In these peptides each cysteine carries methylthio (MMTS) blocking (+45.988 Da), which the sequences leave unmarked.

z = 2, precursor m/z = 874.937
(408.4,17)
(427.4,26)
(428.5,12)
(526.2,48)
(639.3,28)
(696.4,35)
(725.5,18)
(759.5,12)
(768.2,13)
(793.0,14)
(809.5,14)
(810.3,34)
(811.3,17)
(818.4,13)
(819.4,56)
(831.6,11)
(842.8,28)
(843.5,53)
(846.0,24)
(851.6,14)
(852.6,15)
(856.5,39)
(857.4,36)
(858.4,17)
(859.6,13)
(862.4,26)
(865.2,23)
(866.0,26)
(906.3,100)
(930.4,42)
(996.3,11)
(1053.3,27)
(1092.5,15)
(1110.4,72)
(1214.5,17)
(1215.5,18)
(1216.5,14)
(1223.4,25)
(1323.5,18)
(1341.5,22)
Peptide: (+42.01)-AQQGVLGFSPNTVM(+15.99)NK [99%]
Elemental formula: C75H121N21O25S
Matched intensity: 57%
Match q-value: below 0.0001
Organism: Bemisia tabaci
Measured neutral mass: 1747.859 Da
Residues whose order the peaks leave open: Q2-G4, P10-V13, M14-K16
What each peak is:
427.4,b(4)
526.2,b(5)
639.3,b(6)
696.4,b(7)
809.5,y(15)-H2O++
818.4,y(15)++
819.4,y(7)
843.5,b(8)
866.0,precursor-H2O++
906.3,y(8)
930.4,b(9)
1053.3,y(9)
1092.5,y(10)-H2O
1110.4,y(10)
1223.4,y(11)
1341.5,b(13)

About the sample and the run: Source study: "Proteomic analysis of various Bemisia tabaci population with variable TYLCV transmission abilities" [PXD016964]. Sample organism: Bemisia tabaci. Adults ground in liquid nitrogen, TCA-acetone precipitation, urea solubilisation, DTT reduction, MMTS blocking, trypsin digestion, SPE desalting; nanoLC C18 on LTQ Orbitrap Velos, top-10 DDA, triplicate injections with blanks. Sample details: material: whole adult insects; medium: cotton seedlings. Digestion of the proteins employed trypsin. Which instrument? LTQ Orbitrap Velos. Fragment masses are of low resolution, good to about 0.5 m/z.